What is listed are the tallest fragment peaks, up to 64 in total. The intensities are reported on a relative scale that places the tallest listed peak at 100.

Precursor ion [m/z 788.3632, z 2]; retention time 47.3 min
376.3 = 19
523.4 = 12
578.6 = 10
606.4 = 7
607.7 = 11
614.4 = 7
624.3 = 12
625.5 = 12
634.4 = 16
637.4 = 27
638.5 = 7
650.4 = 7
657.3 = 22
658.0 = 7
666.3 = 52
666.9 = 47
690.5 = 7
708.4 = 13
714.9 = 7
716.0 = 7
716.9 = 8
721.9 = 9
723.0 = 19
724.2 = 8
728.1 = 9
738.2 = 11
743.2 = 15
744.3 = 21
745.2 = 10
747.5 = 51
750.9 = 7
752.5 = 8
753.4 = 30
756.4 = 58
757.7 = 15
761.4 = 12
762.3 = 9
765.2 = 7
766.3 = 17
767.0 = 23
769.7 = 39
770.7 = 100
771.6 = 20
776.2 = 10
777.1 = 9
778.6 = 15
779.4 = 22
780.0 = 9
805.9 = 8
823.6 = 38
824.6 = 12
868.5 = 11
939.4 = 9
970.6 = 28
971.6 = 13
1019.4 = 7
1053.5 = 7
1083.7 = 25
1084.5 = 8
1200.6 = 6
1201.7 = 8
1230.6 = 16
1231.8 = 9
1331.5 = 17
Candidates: {"LMTM[Oxidation]LM[Oxidation]DANFTQK": "almost certain"}
Modifications: oxidation on M4 and oxidation on M6; Calculated monoisotopic mass: 1574.7143 Da; Cleavages seen: 9 of 12; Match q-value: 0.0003; Source protein: PTS system, fructose-specific IIC component (SAMN02745229_00588, A0A1M5TQ28); Location: 120-132; Species: Butyrivibrio fibrisolvens; Precursor neutral mass: 1574.712 Da; Residues the ladder does not order: L1-M2, T11-K13
What each peak is: 376.3 [y3], 523.4 [y4], 637.4 [y5], 708.4 [y6], 823.6 [y7], 970.6 [y8], 1083.7 [y9], 1230.6 [y10], 1331.5 [y11], 666.3 [y11²⁺], 606.4 [b5], 753.4 [b6], 868.5 [b7], 939.4 [b8], 1053.5 [b9], 1200.6 [b10], 690.5 [y6-H2O], 779.4 [prec-H2O²⁺], 638.5 [y5 iso1], 824.6 [y7 iso1], 971.6 [y8 iso1], 1084.5 [y9 iso1], 1231.8 [y10 iso1]

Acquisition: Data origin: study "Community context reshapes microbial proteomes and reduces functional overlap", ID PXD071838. Protein digestion was performed with trypsin. MS/MS fragmentation: CID. Fragments were measured at unit resolution, so match them within 0.5 m/z.